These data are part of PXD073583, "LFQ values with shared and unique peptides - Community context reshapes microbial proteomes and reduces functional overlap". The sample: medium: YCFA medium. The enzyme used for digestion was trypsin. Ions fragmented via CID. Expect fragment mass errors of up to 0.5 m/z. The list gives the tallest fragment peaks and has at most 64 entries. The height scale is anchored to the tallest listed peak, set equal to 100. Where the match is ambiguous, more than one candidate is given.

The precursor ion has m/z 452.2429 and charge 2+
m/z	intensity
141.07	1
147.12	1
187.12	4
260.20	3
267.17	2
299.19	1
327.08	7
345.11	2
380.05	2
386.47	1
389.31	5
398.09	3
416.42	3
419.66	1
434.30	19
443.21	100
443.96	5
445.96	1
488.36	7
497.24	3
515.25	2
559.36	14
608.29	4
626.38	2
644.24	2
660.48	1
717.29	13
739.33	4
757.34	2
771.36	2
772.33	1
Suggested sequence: ADGTAVELK
Est. probability: 99%
Modifications: none | Chemical formula: C38H66N10O15 | Monoisotopic mass: 902.4709 Da | Matched intensity: 78% | Cleavages seen: 6 of 8 | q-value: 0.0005 | Source protein: Ig-like domain (Group 3) (SAMN02745229_03264, A0A1M6C3D4) | Species: Butyrivibrio fibrisolvens | Observed mass: 902.471 Da | Order taken from the database: A1-D2, G3-T4
Labelled peaks: 443.21 precursor-18^2 | 559.36 y5 | 717.29 y7 | 327.08 b4-18 | 488.36 y4 | 389.31 y3 | 187.12 b2 | 739.33 b8-18 | 497.24 b6-18 | 398.09 b5-18 | 260.20 y2 | 515.25 b6 | 757.34 b8 | 345.11 b4 | 147.12 y1